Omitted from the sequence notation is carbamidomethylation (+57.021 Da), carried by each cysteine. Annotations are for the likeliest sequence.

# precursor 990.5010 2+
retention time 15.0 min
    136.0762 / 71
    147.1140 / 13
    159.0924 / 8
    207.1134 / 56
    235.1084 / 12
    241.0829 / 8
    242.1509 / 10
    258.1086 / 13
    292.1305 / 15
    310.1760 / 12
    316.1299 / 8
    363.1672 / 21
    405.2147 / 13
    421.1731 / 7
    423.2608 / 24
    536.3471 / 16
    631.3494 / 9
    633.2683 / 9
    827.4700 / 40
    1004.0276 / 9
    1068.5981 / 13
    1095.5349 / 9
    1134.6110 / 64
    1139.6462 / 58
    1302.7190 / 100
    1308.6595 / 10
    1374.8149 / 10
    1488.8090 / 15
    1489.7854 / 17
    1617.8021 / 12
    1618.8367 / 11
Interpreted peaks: 147.1140 [y1 +K]; 310.1760 [y2 +Y]; 423.2608 [y3 +L]; 536.3471 [y4 +I]; 827.4700 [y6 +YQ]; 1068.5981 [y8 +QI]; 1139.6462 [y9 +A]; 1302.7190 [y10 +Y]; 1488.8090 [y11 +W]; 235.1084 [b2 +AY]; 363.1672 [b3 +Q]; 207.1134 [a2]; 242.1509 [int QI]; 258.1086 [int QE]; 292.1305 [int YQ]; 316.1299 [int EW]; 405.2147 [int QIY]; 421.1731 [int YQE]; 136.0762 [Y immonium]; 159.0924 [W immonium]
Putative peptide: AYQEWYAQIYQILYK
Match probability: 0.99
Other contenders: none
Modifications: none; Chemical formula: C97H134N20O25; Theoretical neutral mass: 1978.9829 Da; Mass error: +2.3 ppm; Explained intensity: 76%; Cleavages seen: 11 of 14; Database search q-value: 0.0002; Order not fixed by the main ion series: A1-Y2, Q8-I9, Y10-Q11

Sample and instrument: The sample: organism: Helicobacter pylori. Proteins were digested with trypsin.